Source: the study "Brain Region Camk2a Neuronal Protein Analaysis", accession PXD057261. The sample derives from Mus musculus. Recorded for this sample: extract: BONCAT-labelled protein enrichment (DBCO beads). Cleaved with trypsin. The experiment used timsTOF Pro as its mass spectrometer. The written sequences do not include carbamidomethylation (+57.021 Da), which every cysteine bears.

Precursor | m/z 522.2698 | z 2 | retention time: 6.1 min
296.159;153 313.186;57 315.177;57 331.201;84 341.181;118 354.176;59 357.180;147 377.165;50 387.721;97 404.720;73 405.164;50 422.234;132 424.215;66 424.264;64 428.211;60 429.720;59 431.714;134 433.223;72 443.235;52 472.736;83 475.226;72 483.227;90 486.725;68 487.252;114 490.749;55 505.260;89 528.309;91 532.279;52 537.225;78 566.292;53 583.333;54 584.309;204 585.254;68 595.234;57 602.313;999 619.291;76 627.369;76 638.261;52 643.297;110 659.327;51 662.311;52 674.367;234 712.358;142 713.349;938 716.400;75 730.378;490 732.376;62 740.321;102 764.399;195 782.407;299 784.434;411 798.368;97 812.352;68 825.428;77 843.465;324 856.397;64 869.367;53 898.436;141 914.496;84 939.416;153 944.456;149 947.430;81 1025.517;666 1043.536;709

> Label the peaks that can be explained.
- y3, 377.165
- y4, 505.260
- y5, 602.313
- y6, 730.378
- y7, 843.465
- y7^2, 422.234
- y8, 914.496
- b7, 782.407
- y4-H2O, 487.252
- y5-H2O, 584.309
- y6-H2O, 712.358
- y6-NH3, 713.349
- y6-NH3^2, 357.180
- b3-H2O, 296.159
- b4-H2O, 424.215
- b7-H2O, 764.399
- precursor, 1043.536
- AIQ internal, 313.186
- PKD internal, 341.181

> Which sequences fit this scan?
EAIQPKDDK
How sure: 0.99
Other contenders: n/a

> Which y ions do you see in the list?
y3, y4, y5, y6, y7 and y8.

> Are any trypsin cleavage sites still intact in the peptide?
Missed sites: 1, after K6.

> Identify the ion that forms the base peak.
m/z 602.313 is identified as y5, representing the last 5 residues (PKDDK), charge 1+.

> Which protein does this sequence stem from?
Unconventional myosin-Va (Myo5a, Q99104), residues 1278 to 1286.